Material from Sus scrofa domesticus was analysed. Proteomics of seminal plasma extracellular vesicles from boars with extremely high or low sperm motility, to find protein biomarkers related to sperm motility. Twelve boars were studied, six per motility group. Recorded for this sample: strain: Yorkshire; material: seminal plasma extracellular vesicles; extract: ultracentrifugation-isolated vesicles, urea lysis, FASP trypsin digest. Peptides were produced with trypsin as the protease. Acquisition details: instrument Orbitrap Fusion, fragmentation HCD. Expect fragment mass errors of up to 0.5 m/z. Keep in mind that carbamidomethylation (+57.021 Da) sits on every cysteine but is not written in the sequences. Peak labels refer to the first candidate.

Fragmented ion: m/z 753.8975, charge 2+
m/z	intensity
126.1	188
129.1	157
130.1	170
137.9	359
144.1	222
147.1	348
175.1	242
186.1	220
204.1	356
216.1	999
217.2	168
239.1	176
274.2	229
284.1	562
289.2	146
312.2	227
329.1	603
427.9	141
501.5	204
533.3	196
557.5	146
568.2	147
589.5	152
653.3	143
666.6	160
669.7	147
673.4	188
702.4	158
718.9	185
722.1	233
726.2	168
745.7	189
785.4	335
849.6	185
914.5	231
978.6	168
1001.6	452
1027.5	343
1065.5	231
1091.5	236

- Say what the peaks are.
  129.1 y(1)-H2O
130.1 y(1)-NH3
147.1 y(1)
216.1 b(2)
312.2 b(3)-NH3
329.1 b(3)
533.3 y(9)++
702.4 y(6)
978.6 y(8)
1065.5 y(9)

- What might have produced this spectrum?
  SQLLSEM[+15.9949]KAENIK (near certain, 99%)

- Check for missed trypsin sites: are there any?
  Uncut after K8; total 1.

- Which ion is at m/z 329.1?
  m/z 329.1, ion b(3), the first 3 residues (SQL), charge 1+.

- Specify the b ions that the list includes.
  b2 and b3.